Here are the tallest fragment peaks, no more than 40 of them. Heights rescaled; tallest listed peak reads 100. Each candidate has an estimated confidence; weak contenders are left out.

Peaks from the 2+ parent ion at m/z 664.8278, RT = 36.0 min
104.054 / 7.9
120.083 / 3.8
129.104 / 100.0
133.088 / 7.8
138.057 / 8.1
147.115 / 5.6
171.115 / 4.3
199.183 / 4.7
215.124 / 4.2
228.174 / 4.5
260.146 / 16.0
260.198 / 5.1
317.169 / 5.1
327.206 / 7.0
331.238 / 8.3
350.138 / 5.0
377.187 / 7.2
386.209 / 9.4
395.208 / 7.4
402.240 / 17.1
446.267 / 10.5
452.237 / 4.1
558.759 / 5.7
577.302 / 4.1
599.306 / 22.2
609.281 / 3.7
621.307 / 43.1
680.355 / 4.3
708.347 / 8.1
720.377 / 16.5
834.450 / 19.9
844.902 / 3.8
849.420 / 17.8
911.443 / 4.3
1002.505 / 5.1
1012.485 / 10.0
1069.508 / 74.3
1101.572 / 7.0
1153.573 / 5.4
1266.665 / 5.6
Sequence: MKGYEVPEYGR
ID confidence: 0.99
Other candidates: n/a
Calculated monoisotopic mass: 1327.6231 Da
Mass error: +13.5 ppm
Intensity explained: 47%
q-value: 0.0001
Stretches of unproven order: P7-E8, Y9-R11
Labelled peaks: 395.208 [y_3], 621.307 [y_5], 720.377 [y_6], 849.420 [y_7], 1012.485 [y_8], 1069.508 [y_9], 599.306 [y_10(2+)], 260.146 [b_2], 317.169 [b_3], 609.281 [b_5], 708.347 [b_6], 680.355 [a_6], 350.138 [internal GYE], 104.054 [imm(M)]

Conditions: The enzyme used for digestion was trypsin. Recorded with HCD fragmentation (instrument: Q Exactive HF-X).